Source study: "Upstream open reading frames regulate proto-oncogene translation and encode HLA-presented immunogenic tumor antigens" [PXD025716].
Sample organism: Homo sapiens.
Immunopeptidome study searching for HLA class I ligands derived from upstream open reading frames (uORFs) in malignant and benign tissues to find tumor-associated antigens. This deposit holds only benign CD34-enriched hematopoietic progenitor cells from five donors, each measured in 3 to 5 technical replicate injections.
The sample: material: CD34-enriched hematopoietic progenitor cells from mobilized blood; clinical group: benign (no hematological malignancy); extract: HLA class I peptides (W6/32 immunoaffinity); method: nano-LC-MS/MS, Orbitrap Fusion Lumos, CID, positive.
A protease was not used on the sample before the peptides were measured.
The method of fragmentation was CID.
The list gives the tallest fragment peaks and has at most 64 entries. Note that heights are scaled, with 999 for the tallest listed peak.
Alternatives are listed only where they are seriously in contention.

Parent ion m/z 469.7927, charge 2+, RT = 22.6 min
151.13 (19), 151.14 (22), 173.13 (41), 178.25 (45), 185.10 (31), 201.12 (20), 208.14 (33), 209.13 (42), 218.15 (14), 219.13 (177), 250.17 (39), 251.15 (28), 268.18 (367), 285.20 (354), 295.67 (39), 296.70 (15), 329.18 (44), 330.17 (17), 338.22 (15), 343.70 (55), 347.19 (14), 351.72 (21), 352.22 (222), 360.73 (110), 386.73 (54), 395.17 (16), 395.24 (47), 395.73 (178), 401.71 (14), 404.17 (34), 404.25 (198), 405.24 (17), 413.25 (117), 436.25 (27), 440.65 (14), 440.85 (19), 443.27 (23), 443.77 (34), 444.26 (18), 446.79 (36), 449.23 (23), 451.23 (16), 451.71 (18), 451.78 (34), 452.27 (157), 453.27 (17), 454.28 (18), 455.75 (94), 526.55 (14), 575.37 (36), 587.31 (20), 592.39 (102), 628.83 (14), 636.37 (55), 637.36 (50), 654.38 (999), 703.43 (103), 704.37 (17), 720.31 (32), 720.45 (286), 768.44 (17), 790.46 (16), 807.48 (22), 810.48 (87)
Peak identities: y2-H2O 201.12; y2 219.13; b2-NH3 268.18; b2 285.20; b5 2+ 296.70; y3-H2O 329.18; y3-NH3 330.17; y3 347.19; b6-H2O 2+ 351.72; b6-NH3 2+ 352.22; b6 2+ 360.73; b7-H2O 2+ 395.24; b7-NH3 2+ 395.73; b7 2+ 404.25; PPLQ internal 436.25; b5-NH3 575.37; b5 592.39; y6-H2O 636.37; y6-NH3 637.36; y6 654.38; b6-NH3 703.43; b6 720.45; b7-NH3 790.46; b7 807.48; y7 810.48
Best candidate: KRPPLQSL, secure, 99%
Theoretical neutral mass: 937.5709 Da
Precursor error: -0.1 ppm
From protein: Rho GTPase-activating protein 9 (ARHGAP9, Q9BRR9)
Organism: Homo sapiens